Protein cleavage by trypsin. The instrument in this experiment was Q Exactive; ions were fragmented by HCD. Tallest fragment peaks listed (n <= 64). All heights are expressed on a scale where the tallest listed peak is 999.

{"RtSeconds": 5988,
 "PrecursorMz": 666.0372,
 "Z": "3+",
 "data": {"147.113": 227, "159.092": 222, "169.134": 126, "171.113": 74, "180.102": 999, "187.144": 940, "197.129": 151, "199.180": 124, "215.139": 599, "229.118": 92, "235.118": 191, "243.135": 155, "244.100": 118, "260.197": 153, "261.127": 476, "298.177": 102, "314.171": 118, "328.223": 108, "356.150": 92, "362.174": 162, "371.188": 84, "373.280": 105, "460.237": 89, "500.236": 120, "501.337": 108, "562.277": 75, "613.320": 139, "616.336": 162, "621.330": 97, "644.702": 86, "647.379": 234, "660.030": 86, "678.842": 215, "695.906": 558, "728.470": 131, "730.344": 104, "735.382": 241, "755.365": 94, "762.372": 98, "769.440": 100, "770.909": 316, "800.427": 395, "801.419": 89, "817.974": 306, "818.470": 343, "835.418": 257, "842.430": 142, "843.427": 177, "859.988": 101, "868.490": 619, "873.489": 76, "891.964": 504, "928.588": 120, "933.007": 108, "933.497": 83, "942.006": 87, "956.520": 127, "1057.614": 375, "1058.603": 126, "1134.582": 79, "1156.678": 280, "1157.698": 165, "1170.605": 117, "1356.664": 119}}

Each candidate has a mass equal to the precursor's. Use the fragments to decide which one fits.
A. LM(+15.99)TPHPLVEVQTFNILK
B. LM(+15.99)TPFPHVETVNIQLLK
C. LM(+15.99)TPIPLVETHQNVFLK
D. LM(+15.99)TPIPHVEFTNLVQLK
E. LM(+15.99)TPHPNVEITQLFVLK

Candidate B: LM(+15.99)TPFPHVETVNIQLLK. Matched b and y ions stand at 10 for A, 17 for B, 8 for C, 8 for D and 8 for E.

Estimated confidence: 99%
Peak labels: 147.11 = y1 | 187.14 = y3++ | 197.13 = b2-CH4SO | 229.12 = internal VE | 235.12 = internal PH | 260.20 = y2 | 261.13 = b2 | 298.18 = b3-CH4SO | 362.17 = b3 | 373.28 = y3 | 501.34 = y4 | 644.70 = prec-CH4SO+++ | 647.38 = y11++ | 660.03 = prec-H2O+++ | 695.91 = y12++ | 728.47 = y6 | 769.44 = y13++ | 817.97 = y14++ | 818.47 = y14++ isotope | 859.99 = y15-NH3++ | 868.49 = y15++ | 928.59 = y8 | 933.01 = y16-H2O++ | 933.50 = y16-NH3++ | 942.01 = y16++ | 1057.61 = y9 | 1156.68 = y10